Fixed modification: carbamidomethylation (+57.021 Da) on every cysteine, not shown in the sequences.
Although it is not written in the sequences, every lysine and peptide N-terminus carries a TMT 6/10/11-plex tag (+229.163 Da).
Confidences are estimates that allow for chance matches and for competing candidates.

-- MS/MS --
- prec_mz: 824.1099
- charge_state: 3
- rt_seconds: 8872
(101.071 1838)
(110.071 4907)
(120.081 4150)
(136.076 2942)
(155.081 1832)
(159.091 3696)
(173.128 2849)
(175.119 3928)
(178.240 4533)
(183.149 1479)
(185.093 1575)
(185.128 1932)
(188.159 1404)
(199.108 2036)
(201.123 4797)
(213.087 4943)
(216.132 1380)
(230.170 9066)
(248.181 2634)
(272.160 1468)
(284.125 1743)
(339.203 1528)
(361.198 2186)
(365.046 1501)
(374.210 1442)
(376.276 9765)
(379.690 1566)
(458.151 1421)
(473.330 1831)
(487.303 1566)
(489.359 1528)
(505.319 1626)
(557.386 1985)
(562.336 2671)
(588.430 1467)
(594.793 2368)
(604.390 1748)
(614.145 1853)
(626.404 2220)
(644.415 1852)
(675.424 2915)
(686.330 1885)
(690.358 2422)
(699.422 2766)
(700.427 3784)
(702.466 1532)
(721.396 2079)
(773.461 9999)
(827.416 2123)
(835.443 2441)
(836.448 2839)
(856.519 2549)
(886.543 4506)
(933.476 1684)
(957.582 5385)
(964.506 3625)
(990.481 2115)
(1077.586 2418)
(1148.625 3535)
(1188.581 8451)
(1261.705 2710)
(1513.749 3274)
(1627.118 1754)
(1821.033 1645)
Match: TILSELAPDLPTYHSLEWR
Conf.: confident
Modified residues: only the fixed ones | Calculated mass: 2469.3107 Da | Precursor error: -1.1 ppm | Intensity explained: 40% | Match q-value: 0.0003 | Protein match: COMM domain containing 2 (COMMD2, A0ABI7Y8C0) | Measured neutral mass: 2469.308 Da | Residues whose order the peaks leave open: T1-L3, P8-L10, P11-T12, S15-E17
Identified fragments: immonium H (110.071), immonium Y (136.076), immonium W (159.091), y1 (175.119), tag ion (230.170), int(APD) (284.125), y2 (361.198), b3 (557.386), y9^2+ (594.793), b4-H2O (626.404), b4 (644.415), y5 (690.358), b5 (773.461), y6 (827.416), b6 (886.543), b7 (957.582), y7 (990.481), y9 (1188.581), y12 (1513.749)

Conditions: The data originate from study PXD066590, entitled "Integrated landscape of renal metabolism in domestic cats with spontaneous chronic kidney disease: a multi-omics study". Sample from Felis catus. Recorded for this sample: material: kidney medulla. Protease for the digest: trypsin. These spectra were measured on Orbitrap Fusion Lumos.